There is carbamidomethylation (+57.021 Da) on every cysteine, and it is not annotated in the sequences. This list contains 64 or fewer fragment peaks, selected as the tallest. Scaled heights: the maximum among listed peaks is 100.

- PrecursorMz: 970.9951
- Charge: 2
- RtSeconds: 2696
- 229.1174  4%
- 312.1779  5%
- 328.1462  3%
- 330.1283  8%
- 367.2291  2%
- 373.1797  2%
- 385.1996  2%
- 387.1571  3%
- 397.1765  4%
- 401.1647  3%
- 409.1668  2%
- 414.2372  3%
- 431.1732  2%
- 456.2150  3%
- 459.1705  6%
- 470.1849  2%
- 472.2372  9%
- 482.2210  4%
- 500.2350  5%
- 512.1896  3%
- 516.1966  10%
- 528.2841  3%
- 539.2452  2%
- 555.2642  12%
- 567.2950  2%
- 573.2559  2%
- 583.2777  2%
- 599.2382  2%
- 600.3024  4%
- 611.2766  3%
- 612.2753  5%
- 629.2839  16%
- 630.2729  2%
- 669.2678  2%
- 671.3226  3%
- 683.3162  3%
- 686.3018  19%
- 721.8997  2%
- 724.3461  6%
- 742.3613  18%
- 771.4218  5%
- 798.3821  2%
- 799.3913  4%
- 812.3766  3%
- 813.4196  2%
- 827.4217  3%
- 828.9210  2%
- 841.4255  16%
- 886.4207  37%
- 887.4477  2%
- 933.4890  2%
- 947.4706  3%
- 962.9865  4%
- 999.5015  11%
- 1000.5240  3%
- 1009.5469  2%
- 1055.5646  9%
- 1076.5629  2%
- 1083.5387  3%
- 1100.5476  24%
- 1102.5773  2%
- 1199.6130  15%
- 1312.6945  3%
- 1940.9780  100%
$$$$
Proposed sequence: GIDDVEIVTLSIMGGEHR (almost certain)
Calculated monoisotopic mass: 1939.9673 Da | Mass error: +4.3 ppm | Share of listed intensity explained: 77% | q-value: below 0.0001 | Stretches of unproven order: G1-D4, G14-E16, H17-R18
Peaks accounted for: 312.18 [y2 +HR] | 555.26 [y5 +GGE] | 686.30 [y6 +M] | 799.39 [y7 +I] | 886.42 [y8 +S] | 999.50 [y9 +L] | 1100.55 [y10 +T] | 1199.61 [y11 +V] | 600.30 [y11(2+)] | 1312.69 [y12 +I] | 401.16 [b4] | 500.24 [b5 +V] | 629.28 [b6 +E] | 742.36 [b7 +I] | 841.43 [b8 +V] | 1055.56 [b10 +TL] | 669.27 [y6-NH3] | 1083.54 [y10-NH3] | 933.49 [y17-H2O(2+)] | 482.22 [b5-H2O] | 611.28 [b6-H2O] | 724.35 [b7-H2O] | 472.24 [a5] | 1940.98 [precursor] | 229.12 [ID internal] | 330.13 [DDV internal] | 459.17 [DDVE internal]

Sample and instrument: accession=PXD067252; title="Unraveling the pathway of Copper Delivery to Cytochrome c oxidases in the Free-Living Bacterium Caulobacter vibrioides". The biological material was derived from Caulobacter vibrioides NA1000. Recorded for this sample: strain: NA1000; material: whole cells. Proteolysis: trypsin. Instrument: timsTOF Pro.